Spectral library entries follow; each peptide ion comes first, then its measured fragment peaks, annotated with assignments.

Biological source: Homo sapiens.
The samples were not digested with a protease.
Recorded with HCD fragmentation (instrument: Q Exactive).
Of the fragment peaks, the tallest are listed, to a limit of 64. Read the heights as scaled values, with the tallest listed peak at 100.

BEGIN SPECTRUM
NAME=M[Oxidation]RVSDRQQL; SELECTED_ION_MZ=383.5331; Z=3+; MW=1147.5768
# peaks
120.081|100
129.102|16
132.102|27 "y1+"
136.075|5
156.113|33
183.051|7
188.112|13
191.085|6
197.128|16
213.627|7
219.079|7
235.119|10
240.145|7 "b2-CH4SO+"
243.134|12 "y2-NH3+"
264.146|5
286.176|16
296.163|8
296.498|13
301.507|13
301.842|15
304.144|8 "b2+"
314.697|6
326.685|6
327.187|7
333.859|20
334.192|36
335.514|13
339.214|6 "b3-CH4SO+"
341.191|6
349.191|13
350.848|6
373.189|7
374.713|6
381.189|31 "b6++"
395.215|13
403.212|8 "b3+"
413.220|30
421.733|19
431.221|14
443.741|21
445.218|36 "b7++"
451.757|45
452.258|50
453.732|35
463.252|25
468.736|12
477.249|26
484.250|6
489.244|11
492.271|5 "y8-H2O++"
495.251|29
497.757|6
500.283|38
500.735|15 "b8-NH3++"
500.783|71
509.248|46 "b8++"
510.262|7
570.337|7
579.288|6
611.362|7
625.295|9
642.320|7 "y5-NH3+"
666.320|6
712.323|8
END SPECTRUM
Match confidence: 98%